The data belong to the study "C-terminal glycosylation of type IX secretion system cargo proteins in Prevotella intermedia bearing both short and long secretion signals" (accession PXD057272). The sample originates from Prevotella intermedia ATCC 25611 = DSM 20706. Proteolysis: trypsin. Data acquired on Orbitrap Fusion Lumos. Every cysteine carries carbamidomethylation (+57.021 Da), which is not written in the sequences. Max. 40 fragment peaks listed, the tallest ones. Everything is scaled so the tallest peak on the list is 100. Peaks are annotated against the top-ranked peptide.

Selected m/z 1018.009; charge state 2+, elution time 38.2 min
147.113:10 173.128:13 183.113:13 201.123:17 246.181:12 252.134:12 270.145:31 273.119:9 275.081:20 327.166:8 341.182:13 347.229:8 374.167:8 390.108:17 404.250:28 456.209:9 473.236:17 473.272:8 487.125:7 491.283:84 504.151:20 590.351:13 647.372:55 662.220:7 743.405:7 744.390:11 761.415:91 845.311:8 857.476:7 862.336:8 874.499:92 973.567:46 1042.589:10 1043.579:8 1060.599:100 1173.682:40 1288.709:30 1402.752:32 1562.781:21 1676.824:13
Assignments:
y1 147.113
y2 246.181
y3 347.229
y4 404.250
y5 491.283
y6 590.351
y7 647.372
y8 761.415
y9 874.499
y10 973.567
y11 1060.599
y12 1173.682
y13 1288.709
y14 1402.752
y15 1562.781
y16 1676.824
b2 201.123
b5 473.236
b8 862.336
y5-H2O 473.272
y8-H2O 743.405
y8-NH3 744.390
y9-NH3 857.476
y11-H2O 1042.589
y11-NH3 1043.579
b2-H2O 183.113
b3-H2O 270.145
b4-H2O 341.182
b5-NH3 456.209
b8-NH3 845.311
a2 173.128
internal-SAN 273.119
internal-NC 275.081
internal-TSAN 374.167
internal-CND 390.108
internal-NCND 504.151
Best candidate: VTSANCNDLSVINGVSGTVK
P(correct): 99%
Molecular formula: C83H143N25O32S; Explained intensity: 96%; Bond coverage: 17 of 19; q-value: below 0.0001; Observed mass: 2034.003 Da; Order taken from the database: V1-T2, S3-A4